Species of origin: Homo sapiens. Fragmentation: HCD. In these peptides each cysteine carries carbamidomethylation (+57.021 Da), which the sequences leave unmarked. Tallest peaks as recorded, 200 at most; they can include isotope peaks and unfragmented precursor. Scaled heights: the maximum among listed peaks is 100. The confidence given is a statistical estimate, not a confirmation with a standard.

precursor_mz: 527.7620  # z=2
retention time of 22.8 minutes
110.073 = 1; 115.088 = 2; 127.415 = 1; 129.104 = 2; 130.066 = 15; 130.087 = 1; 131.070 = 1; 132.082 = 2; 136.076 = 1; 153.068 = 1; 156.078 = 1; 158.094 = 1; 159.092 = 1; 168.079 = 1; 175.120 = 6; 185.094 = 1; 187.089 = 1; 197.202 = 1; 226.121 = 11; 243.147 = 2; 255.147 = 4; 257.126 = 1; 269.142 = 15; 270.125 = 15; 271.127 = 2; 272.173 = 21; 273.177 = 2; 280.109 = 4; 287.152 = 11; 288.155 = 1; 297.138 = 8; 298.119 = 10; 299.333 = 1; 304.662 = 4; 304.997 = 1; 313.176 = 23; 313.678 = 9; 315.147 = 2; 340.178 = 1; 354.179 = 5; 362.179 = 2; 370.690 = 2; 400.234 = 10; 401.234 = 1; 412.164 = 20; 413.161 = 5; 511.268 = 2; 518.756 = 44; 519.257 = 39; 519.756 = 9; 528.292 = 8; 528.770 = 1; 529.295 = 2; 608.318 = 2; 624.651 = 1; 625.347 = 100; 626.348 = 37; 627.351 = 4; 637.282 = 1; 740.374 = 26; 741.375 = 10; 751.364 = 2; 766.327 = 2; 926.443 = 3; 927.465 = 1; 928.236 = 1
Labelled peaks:
175.120: y1
272.173: y2
400.234: y3
625.347: y5
313.176: y5^2
740.374: y6
370.690: y6^2
315.147: b2
158.094: y1-NH3
255.147: y2-NH3
511.268: y4-NH3
608.318: y5-NH3
304.662: y5-NH3^2
362.179: y6-NH3^2
297.138: b2-H2O
298.119: b2-NH3
412.164: b3-H2O
637.282: b5-H2O
766.327: b6-NH3
287.152: a2
518.756: precursor-H2O^2
226.121: PQ internal
257.126: QQ internal
354.179: PQQ internal
159.092: imm. W
273.177: y2 iso1
288.155: a2 iso1
313.678: y5^2 iso1
401.234: y3 iso1
519.257: precursor-H2O^2 iso1
519.756: precursor-H2O^2 iso2
626.348: y5 iso1
627.351: y5 iso2
741.375: y6 iso1
Proposed sequence: QWDPQQPR
Confidence: 99%
Lower-ranked matches: n/a
Precursor error: +9.7 ppm
Matched intensity: 82%
Bonds covered: 5 of 7
From protein: WD repeat-containing protein WRAP73 (WRAP73, Q9P2S5)